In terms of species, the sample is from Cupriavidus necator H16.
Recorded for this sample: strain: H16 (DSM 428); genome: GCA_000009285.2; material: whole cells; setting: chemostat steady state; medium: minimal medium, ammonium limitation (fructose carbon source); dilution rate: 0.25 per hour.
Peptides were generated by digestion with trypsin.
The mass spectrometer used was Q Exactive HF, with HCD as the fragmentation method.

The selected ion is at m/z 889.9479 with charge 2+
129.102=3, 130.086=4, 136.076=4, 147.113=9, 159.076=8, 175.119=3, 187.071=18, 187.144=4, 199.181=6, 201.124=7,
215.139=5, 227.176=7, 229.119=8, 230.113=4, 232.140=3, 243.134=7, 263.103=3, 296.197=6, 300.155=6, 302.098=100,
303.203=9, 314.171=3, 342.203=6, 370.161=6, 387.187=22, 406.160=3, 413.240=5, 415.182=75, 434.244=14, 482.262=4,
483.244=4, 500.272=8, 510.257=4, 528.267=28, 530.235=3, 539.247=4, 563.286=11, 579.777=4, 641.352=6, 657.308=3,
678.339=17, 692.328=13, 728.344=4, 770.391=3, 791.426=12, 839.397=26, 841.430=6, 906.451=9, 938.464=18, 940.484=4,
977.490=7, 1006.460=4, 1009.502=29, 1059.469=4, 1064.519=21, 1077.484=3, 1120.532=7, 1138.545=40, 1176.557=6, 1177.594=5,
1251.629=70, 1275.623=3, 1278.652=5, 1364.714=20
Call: DADLIIEAVFEEMGVK (secure)
Modified residues: none | Explained intensity: 79% | Backbone bonds with an ion: 13 of 15 | Species: Cupriavidus necator | Neutral mass: 1777.881 Da
Matched peaks:
y1-18 129.102
y1-17 130.086
y1 147.113
a2 159.076
b2 187.071
int. LI-28 199.181
int. DL-28 201.124
int. IE-28 215.139
int. LI 227.176
int. DL 229.119
int. IE 243.134
int. ADL 300.155
b3 302.098
y3 303.203
int. IEA 314.171
int. DLI 342.203
a4 387.187
int. FEE 406.160
int. ADLI 413.240
b4 415.182
y4 434.244
a5 500.272
b5-18 510.257
b5 528.267
y5 563.286
b6 641.352
y6 692.328
b7 770.391
y7 839.397
b8 841.430
y8 938.464
y9 1009.502
y10-18 1120.532
y10 1138.545
y11 1251.629
y12 1364.714